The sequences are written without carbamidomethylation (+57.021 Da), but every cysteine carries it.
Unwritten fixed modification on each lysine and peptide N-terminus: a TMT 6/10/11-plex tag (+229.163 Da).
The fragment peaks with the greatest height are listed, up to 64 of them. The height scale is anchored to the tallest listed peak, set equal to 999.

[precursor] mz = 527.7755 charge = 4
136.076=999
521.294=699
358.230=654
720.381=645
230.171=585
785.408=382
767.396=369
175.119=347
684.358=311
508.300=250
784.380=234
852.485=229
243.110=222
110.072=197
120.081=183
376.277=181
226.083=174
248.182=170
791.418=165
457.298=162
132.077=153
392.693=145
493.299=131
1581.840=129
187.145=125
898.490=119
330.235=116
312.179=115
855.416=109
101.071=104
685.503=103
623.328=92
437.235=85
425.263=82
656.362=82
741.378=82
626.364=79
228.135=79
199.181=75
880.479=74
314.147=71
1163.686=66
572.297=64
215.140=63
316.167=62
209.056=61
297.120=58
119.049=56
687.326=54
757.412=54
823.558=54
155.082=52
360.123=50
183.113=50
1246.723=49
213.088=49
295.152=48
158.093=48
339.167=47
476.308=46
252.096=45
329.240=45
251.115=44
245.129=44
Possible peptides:
#1 QYYTLLNQAPDM[Oxidation]LHR	confident
Mods: oxidation on M12
Chemical formula: C91[13C]4H147N24[15N]O27S
Precursor error: +0.3 ppm
Intensity explained: 75%
Bond coverage: 12 of 14
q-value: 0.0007
Source protein: Ras GTPase-activating protein-binding protein 1 (G3BP1, Q13283)
Residues: 18-32
Species: Homo sapiens
Order not fixed by the main ion series: L6-Q8
Fragment assignments:
136.076=999 <Y immonium>
521.294=699 <b2>
358.230=654 <b1>
720.381=645 <y6-CH4SO>
230.171=585 <intact tag>
785.408=382 <b4>
767.396=369 <b4-H2O>
175.119=347 <y1>
684.358=311 <b3>
508.300=250 <y4-CH4SO>
784.380=234 <y6>
852.485=229 <unassigned>
243.110=222 <int(NQ)>
110.072=197 <H immonium>
120.081=183 <unassigned>
376.277=181 <unassigned>
226.083=174 <unassigned>
248.182=170 <unassigned>
791.418=165 <y7-CH4SO>
457.298=162 <unassigned>
132.077=153 <unassigned>
392.693=145 <y6(2+)>
493.299=131 <a2>
1581.840=129 <unassigned>
187.145=125 <int(TL-CO)>
898.490=119 <b5>
330.235=116 <a1>
312.179=115 <y2>
855.416=109 <y7>
101.071=104 <Q immonium>
685.503=103 <unassigned>
623.328=92 <y5-CH4SO>
437.235=85 <unassigned>
425.263=82 <y3>
656.362=82 <a3>
741.378=82 <unassigned>
626.364=79 <unassigned>
228.135=79 <int(LN)>
199.181=75 <unassigned>
880.479=74 <b5-H2O>
314.147=71 <int(NQA)>
1163.686=66 <unassigned>
572.297=64 <y4>
215.140=63 <int(TL)>
316.167=62 <unassigned>
209.056=61 <unassigned>
297.120=58 <unassigned>
119.049=56 <unassigned>
687.326=54 <y5>
757.412=54 <a4>
823.558=54 <unassigned>
155.082=52 <unassigned>
360.123=50 <int(PDM[Oxidation])>
183.113=50 <unassigned>
1246.723=49 <unassigned>
213.088=49 <int(PD)>
295.152=48 <y2-NH3>
158.093=48 <y1-NH3>
339.167=47 <unassigned>
476.308=46 <unassigned>
252.096=45 <unassigned>
329.240=45 <unassigned>
251.115=44 <unassigned>
245.129=44 <unassigned>

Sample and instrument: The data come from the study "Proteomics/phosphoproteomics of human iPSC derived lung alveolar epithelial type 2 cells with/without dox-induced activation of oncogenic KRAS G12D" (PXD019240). The sample derives from Homo sapiens. Experimental condition: strain: iPSC line with NKX2-1 GFP and SFTPC tdTomato reporters; material: iPSC-derived alveolar epithelial type 2 cells; genotype: doxycycline-inducible KRAS G12D in AAVS1; extract: whole proteome; tmt mix: doxycycline vs vehicle. Protease: trypsin. Instrument of acquisition: Q Exactive HF-X. The peak lists were processed by MaxQuant, which moves fragments of known charge to their 1+ m/z.